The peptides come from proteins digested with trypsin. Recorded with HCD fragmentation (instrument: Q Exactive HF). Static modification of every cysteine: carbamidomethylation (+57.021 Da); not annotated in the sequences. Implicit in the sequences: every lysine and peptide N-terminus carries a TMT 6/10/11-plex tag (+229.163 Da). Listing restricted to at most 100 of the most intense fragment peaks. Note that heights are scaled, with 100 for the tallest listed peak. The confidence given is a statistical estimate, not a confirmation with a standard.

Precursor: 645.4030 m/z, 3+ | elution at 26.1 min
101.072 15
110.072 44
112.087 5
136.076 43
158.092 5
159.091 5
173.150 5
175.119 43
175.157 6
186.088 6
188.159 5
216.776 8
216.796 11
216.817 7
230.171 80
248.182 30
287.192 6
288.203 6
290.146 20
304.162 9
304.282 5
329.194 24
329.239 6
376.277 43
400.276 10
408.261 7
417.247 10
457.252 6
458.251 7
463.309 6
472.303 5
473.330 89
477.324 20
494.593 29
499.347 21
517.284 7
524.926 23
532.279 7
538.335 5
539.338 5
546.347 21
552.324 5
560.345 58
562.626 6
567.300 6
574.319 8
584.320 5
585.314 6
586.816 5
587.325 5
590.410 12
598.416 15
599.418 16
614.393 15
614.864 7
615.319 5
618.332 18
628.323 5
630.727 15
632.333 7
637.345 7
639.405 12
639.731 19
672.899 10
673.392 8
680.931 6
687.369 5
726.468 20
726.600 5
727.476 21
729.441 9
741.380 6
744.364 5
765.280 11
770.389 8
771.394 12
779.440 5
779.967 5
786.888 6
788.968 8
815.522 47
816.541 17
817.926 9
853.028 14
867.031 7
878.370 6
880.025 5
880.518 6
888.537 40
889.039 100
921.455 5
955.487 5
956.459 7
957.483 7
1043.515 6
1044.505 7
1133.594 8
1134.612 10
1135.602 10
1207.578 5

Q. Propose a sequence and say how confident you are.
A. GTSVSTKPQLTK, probability 0.99

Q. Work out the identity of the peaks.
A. 230.171 cleaved tag; 560.345 b7^2; 815.522 y5; 376.277 y1; 477.324 y2; 639.731 precursor-NH3^3; 101.072 imm(Q); 590.410 y3; 639.405 precursor-H2O^3; 672.899 b9^2; 729.441 b10^2; 408.261 y5^2; 680.931 y8^2; 287.192 b1; 779.967 b11^2

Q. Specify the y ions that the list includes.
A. y1, y2, y3, y5 and y8.

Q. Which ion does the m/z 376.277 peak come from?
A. The peak at m/z 376.277 is y1: the last residue (K), charge 1+.